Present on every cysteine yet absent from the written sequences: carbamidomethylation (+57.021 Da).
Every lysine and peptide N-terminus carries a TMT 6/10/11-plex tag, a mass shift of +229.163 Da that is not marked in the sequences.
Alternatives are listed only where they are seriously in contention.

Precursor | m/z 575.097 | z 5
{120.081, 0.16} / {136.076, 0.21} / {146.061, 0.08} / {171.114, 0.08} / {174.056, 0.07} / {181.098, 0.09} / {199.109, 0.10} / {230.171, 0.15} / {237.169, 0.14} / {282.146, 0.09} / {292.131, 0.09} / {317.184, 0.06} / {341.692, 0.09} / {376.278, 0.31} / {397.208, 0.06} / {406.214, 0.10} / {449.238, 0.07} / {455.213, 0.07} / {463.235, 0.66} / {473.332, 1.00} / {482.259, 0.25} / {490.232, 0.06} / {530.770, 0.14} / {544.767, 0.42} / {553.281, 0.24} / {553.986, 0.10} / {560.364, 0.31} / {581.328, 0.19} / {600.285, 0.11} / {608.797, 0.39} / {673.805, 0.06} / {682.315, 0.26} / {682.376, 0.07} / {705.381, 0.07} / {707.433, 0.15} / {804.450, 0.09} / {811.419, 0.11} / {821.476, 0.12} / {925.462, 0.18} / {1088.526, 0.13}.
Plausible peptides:
- DHVTENYQM(ox)VVPTTW(kyn)NFSPK, probability 80%
Neutral mass: 2870.449 Da
Fragment matches: 120.081 Imm-F, 136.076 Imm-Y, 171.114 int PT-CO, 181.098 int PT-H2O, 199.109 int PT, 230.171 cleaved tag, 237.169 y2++, 292.131 int YQ, 341.692 b4++, 376.278 y1, 397.208 b5-H2O++, 406.214 b5++, 463.235 b6++, 473.332 y2, 482.259 b2, 490.232 int PTTW(kyn), 544.767 b7++, 560.364 y3, 581.328 b3, 600.285 b8-NH3++, 608.797 b8++, 673.805 b9-NH3++, 682.315 b9++, 682.376 b4, 707.433 y4, 804.450 y5-NH3, 811.419 b5, 821.476 y5, 925.462 b6, 1088.526 b7

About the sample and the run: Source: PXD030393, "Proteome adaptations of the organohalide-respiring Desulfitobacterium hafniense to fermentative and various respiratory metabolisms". Species sampled: Desulfitobacterium hafniense DCB-2. The sample: strain: DCB-2; material: cells; extract: OFF-Gel peptide fraction; fraction: 05. The proteins had been digested by trypsin. Measured on Orbitrap Fusion Lumos (HCD).